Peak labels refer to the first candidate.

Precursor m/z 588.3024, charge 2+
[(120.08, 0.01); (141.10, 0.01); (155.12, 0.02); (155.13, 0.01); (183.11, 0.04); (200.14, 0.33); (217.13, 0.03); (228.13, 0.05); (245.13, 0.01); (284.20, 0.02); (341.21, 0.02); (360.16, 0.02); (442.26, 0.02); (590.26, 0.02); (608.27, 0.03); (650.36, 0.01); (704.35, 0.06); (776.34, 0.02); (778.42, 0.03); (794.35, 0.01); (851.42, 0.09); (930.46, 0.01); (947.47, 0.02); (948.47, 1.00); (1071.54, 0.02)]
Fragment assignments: 155.13 = y1 +K(+8) | 341.21 = y2 +W | 442.26 = y3 +T | 704.35 = y5 +DF | 851.42 = y6 +F | 948.47 = y7 +P | 228.13 = b2 +NL | 930.46 = y7-H2O | 200.14 = a2 | 217.13 = int PF-CO | 245.13 = int PF | 360.16 = int PFD | 608.27 = int PFDFT | 794.35 = int PFDFTW | 120.08 = imm F
Sequences that fit: {"NLPFDFTWK(+8)": "99%"}
PTMs: a heavy SILAC label on K9
Mass error: +0.0 ppm
Intensity explained: 89%
Backbone bonds with an ion: 6 of 8
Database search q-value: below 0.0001
From protein: Heterogeneous nuclear ribonucleoprotein M (HNRNPM, P52272)
Protein's organism: Homo sapiens
Measured neutral mass: 1174.590 Da

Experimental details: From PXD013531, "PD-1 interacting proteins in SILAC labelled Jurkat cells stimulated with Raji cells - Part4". Species of origin: Homo sapiens. Recorded for this sample: strain: Jurkat T cells with heavy-labelled Raji B cells; material: PD-1-OST affinity-purified complexes from cell lysate; extract: Strep-Tactin affinity purification. The peptides result from digestion with trypsin. MS instrument: Orbitrap Fusion Lumos. Fragment m/z values are singly charged equivalents where a charge could be assigned, and as recorded otherwise.